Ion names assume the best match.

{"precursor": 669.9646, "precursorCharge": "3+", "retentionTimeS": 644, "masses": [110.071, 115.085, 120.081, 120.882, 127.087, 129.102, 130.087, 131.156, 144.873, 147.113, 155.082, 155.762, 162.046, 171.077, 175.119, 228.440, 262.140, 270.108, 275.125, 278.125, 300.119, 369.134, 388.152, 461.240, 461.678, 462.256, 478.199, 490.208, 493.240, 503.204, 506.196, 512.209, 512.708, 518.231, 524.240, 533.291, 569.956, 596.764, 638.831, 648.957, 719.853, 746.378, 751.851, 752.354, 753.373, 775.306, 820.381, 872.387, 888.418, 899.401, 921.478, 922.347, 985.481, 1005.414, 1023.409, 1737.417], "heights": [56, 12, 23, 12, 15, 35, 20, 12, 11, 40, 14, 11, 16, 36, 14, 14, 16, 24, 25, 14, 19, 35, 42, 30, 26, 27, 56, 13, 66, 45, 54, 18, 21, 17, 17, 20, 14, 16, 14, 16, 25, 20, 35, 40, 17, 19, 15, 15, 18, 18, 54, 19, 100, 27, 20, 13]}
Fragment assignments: imm(H) at 110.071 | imm(F) at 120.081 | int. PG-CO at 127.087 | y1-H2O+ at 129.102 | y1-NH3+ at 130.087 | y1+ at 147.113 | int. PG at 155.082 | y2+ at 262.140 | int. PGD at 270.108 | int. HH at 275.125 | b3+ at 369.134 | b7++ at 388.152 | y9-CH4SO++ at 461.240 | b8++ at 461.678 | y4+ at 462.256 | a4+ at 478.199 | y9++ at 493.240 | b9-H2O++ at 503.204 | b4+ at 506.196 | b9++ at 512.209 | b9++ 13C at 512.708 | y5+ at 533.291 | y14-CH4SO++ at 719.853 | y14++ at 751.851 | y14++ 13C at 752.354 | b7+ at 775.306 | y15++ at 820.381 | y8+ at 888.418 | y9-CH4SO+ at 921.478 | y9+ at 985.481 | b9-H2O+ at 1005.414 | b9+ at 1023.409
Sequences that fit:
  AC[+57.0215]HHPGDFTPAM[+15.9949]HASLDK (0.90)
  AC[+57.0215]HHPGDFTP[+15.9949]AMHASLDK (0.05)
The doubt is over which residue is modified.
Modified residues: carbamidomethylation on C2 and oxidation on M12; Elemental formula: C85H126N26O27S2; Theoretical neutral mass: 2006.8727 Da; Share of listed intensity explained: 74%; Cleavages seen: 10 of 17; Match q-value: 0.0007; Neutral mass: 2006.872 Da; Residues the ladder does not order: A1-H3, P5-D7, A11-H13, S15-L16

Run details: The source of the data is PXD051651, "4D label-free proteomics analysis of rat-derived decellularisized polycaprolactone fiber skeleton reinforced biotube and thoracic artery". The sample under study is from Rattus norvegicus. Sample conditions: material: decellularized polycaprolactone fiber reinforced biotube. For digestion, trypsin was used. How were the spectra acquired? On Orbitrap Fusion, using HCD.